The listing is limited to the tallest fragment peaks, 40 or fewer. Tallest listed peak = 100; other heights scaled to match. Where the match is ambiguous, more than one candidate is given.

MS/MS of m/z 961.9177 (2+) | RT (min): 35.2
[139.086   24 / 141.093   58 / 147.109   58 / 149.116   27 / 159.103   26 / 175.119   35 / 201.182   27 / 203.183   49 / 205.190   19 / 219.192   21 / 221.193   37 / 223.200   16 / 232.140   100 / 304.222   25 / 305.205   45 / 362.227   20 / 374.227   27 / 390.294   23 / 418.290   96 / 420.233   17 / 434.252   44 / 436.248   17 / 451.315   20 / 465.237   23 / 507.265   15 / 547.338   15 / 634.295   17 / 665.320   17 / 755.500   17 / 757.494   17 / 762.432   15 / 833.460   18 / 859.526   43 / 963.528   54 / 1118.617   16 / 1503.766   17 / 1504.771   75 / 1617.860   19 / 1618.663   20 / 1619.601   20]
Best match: [+304.2054]-C[+57.0215]AEYTAC[+57.0215]EWTDGR
Estimated probability: 90%
Modified residues: an iTRAQ 8-plex tag on the N-terminus, carbamidomethylation on C1 and carbamidomethylation on C7
Molecular formula: C73[13C]7H119N22[15N]O28S2
Monoisotopic mass: 1921.8242 Da
Cleavages seen: 5 of 12
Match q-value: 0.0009
Observed mass: 1921.821 Da
Residues whose order the peaks leave open: A2-E3, Y4-E8, W9-D11
Interpreted peaks:
y2 232.140
y1 175.119
b1 465.237
y5 634.295
b3 665.320

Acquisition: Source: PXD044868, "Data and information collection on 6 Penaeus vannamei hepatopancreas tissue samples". The specimen is from Penaeus vannamei. Recorded for this sample: material: hepatopancreas; treatment: white spot syndrome virus infection; time: 12 h post infection. Digestion: trypsin. Recorded on Q Exactive HF.